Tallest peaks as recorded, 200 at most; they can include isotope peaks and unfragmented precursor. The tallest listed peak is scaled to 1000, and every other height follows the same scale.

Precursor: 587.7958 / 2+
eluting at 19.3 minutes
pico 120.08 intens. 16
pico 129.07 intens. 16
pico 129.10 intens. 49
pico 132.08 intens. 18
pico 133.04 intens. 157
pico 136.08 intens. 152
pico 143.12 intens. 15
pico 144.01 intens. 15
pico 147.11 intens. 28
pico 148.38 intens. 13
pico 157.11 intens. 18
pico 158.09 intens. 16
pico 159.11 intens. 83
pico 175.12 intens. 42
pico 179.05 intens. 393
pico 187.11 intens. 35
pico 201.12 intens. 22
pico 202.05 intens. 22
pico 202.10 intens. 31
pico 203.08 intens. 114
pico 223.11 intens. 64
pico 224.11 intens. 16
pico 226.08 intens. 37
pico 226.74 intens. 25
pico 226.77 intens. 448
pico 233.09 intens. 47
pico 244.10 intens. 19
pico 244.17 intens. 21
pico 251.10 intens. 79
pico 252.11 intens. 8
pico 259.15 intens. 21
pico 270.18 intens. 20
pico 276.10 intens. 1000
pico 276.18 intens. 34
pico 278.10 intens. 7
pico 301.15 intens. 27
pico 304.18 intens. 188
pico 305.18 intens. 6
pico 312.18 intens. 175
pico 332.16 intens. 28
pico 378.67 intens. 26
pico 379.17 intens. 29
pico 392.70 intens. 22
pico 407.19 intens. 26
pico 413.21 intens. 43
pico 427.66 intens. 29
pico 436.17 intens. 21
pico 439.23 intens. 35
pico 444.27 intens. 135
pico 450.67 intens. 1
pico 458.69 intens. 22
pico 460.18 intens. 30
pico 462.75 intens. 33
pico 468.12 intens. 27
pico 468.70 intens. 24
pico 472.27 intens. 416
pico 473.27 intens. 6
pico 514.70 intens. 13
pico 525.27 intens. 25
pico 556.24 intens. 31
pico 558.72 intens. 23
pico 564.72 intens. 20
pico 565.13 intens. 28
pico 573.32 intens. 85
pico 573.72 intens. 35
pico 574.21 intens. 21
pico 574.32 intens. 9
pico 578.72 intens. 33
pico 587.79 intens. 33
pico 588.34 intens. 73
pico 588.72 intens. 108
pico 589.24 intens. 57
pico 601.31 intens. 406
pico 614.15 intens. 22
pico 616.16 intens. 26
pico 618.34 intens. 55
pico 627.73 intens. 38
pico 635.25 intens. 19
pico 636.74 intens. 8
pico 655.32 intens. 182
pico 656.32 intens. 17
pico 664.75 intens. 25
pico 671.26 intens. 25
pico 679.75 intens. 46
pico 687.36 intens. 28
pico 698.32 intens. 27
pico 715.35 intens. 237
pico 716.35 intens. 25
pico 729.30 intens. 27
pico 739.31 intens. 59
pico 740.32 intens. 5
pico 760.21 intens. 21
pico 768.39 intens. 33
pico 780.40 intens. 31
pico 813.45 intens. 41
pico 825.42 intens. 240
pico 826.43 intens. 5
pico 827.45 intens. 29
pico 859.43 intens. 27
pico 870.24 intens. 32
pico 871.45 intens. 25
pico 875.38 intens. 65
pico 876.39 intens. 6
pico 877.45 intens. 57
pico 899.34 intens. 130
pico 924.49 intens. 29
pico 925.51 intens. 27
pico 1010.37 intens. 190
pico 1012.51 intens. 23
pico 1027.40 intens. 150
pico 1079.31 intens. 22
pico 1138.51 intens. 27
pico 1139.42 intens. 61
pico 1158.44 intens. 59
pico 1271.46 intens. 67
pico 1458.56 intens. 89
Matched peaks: {"175.12": "y1 +R", "312.18": "y2 +H", "556.24": "y4 +Q(deam)D", "655.32": "y5 +V", "768.39": "y6 +I", "825.42": "y7 +G", "413.21": "y7²⁺", "924.49": "y8 +V", "462.75": "y8²⁺", "251.10": "b2 +YS", "407.19": "b4 +VG", "157.11": "y1-H2O", "158.09": "y1-NH3", "233.09": "b2-H2O", "332.16": "b3-H2O", "223.11": "a2", "136.08": "imm Y", "224.11": "a2 M+1", "252.11": "b2 M+1", "656.32": "y5 M+1", "826.43": "y7 M+1"}
Peptide: YSVGIVQ(deam)DHR, secure, 98%
Modified residues: deamidation on Q7; Bond coverage: 7 of 9; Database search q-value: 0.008; Precursor neutral mass: 1173.577 Da; Order not fixed by the main ion series: Y1-S2, Q7-D8

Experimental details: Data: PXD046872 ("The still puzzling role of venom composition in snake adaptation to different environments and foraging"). Conditions of this sample: material: venom (pooled per species); extract: in-solution tryptic digest (FASP); setting: wild-caught, Amazon rainforest. The digest was prepared with trypsin. Instrument | Orbitrap Exploris 480.